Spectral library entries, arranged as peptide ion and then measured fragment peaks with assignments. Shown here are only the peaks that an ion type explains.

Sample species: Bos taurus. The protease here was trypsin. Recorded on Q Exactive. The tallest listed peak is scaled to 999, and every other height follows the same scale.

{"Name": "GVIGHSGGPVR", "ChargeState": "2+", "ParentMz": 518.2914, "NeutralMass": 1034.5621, "masses": [110.072,129.103,155.082,157.098,158.093,167.094,175.120,195.089,225.099,270.182,308.173,346.187,355.192,374.698,383.703,436.269,440.245,464.264,485.286,551.296,572.317,709.376,766.398,879.482], "heights": [297,521,80,163,37,91,444,201,37,70,101,77,219,41,125,146,209,87,335,84,881,300,999,314], "label": ["immonium H","a2","int GP","b2","y1-NH3","int GH-CO","y1","int GH","int HS","b3","int IGH","y7-H2O²⁺","y7²⁺","y8-H2O²⁺","y8²⁺","a5","y9²⁺","b5","y5","b6","y6","y7","y8","y9"]}
Estimated probability: 99%

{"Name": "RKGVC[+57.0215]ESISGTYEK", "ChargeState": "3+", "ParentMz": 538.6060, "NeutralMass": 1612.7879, "masses": [102.056,129.103,130.087,133.044,136.076,147.113,258.146,276.156,409.204,413.300,439.220,441.295,597.290,684.323,730.368,797.406,799.391,817.401,884.439,1013.479], "heights": [142,882,189,204,344,410,132,170,110,81,76,113,242,999,92,211,113,217,232,75], "label": ["immonium E","y1-H2O","y1-NH3","immonium C(cam)","immonium Y","y1","y2-H2O","y2","b7²⁺","a4","y3","b4","y5","y6","b6","y7","b7-H2O","b7","y8","y9"]}
Estimated probability: 99%

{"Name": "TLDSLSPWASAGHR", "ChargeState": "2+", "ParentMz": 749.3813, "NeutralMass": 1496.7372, "masses": [110.072,175.120,187.145,197.130,215.140,330.167,399.189,417.201,512.274,527.271,881.440,968.473,1283.614], "heights": [243,234,334,51,245,123,156,69,60,79,999,641,173], "label": ["immonium H","y1","a2","b2-H2O","b2","b3","b4-H2O","b4","b5-H2O","y5","y8","y9","y12"]}
Estimated probability: 99%

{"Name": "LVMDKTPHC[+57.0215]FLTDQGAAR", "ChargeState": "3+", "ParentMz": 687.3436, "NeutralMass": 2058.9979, "masses": [104.054,175.120,185.166,213.161,235.120,244.130,261.161,374.216,375.171,476.219,502.275,541.762,616.624,617.303,638.301,718.349,801.400,831.434,858.913,922.480,924.433,973.969,978.504,1138.535,1372.648], "heights": [77,118,999,496,66,50,103,55,67,113,265,75,65,109,70,330,110,231,152,67,454,67,193,154,245], "label": ["immonium M","y1","a2","b2","int PH","int DK","int FL","y4","int MDK","int MDKT","y5","b9²⁺","y16³⁺","y6","y11²⁺","y7","y14²⁺","y8","y15²⁺","b8","y16²⁺","y17²⁺","y9","y10","y12"]}
Estimated probability: 99%

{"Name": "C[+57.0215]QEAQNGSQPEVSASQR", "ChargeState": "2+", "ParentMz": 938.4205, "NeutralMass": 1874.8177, "masses": [133.044,175.120,289.097,390.212,401.113,418.140,461.249,489.178,548.281,617.236,647.348,873.444,1001.507,1145.559,1259.599], "heights": [116,143,236,83,115,160,181,116,447,80,110,999,96,160,472], "label": ["a1","y1","b2","y3","b3-NH3","b3","y4","b4","y5","b5","y6","y8","y9","y11","y12"]}
Estimated probability: 99%